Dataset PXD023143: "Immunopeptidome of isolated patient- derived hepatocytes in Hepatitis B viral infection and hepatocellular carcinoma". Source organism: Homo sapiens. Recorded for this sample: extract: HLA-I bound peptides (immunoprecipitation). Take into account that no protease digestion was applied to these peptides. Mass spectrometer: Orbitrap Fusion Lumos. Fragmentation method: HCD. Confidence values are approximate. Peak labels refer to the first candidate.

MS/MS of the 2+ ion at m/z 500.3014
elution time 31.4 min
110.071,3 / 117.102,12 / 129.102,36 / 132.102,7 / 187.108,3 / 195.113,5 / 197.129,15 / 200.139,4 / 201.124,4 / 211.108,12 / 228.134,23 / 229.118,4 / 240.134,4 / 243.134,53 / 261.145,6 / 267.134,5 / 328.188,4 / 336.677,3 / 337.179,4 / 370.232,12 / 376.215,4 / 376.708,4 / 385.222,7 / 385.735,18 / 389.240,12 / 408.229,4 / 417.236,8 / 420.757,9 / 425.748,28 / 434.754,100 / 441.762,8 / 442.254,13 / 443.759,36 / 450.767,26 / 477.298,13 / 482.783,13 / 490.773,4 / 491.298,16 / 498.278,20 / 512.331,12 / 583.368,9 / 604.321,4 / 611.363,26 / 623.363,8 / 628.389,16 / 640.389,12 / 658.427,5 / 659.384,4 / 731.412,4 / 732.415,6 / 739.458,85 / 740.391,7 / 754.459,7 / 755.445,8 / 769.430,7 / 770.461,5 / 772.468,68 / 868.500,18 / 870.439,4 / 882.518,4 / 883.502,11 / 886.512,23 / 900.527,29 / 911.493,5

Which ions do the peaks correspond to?
132.102 y1
200.139 a2
211.108 b2-NH3
228.134 b2
243.134 y2-H2O
261.145 y2
370.232 b6^2
389.240 y3
425.748 b7-H2O^2
434.754 b7^2
441.762 y7-H2O^2
442.254 y7-NH3^2
450.767 y7^2
491.298 precursor-H2O^2
498.278 b4
512.331 internal NRIK
583.368 a5
611.363 b5
658.427 y5
739.458 b6
754.459 y6-H2O
755.445 y6-NH3
772.468 y6
868.500 b7
882.518 y7-H2O
883.502 y7-NH3
900.527 y7

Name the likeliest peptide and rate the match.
{"VQNRIKEI": 0.99}

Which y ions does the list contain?
y1, y2, y3, y5, y6 and y7.

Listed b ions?
b2, b4, b5, b6 and b7.